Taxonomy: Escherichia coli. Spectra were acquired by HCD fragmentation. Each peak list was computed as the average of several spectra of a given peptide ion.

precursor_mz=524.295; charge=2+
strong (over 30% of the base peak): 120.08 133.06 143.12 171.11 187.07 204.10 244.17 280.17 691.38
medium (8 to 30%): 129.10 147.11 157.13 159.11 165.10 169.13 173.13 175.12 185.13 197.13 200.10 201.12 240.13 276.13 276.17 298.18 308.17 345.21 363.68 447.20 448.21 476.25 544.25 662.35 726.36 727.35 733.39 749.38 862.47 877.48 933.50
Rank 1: VASVAQFTPK (99%)
Chemical formula: C48H78N12O14
Calculated mass: 1046.5760 Da
Cleavages seen: 5 of 9
Protein: Uncharacterized protein YhiI (yhiI, P37626)
Residues: 287-296
Protein's organism: Escherichia coli
Annotation: 120.08 imm F; 129.10 y_1-H2O; 143.12 a_2; 147.11 y_1; 171.11 b_2; 240.13 b_3-H2O; 244.17 y_2; 345.21 y_3; 691.38 y_6; 877.48 y_8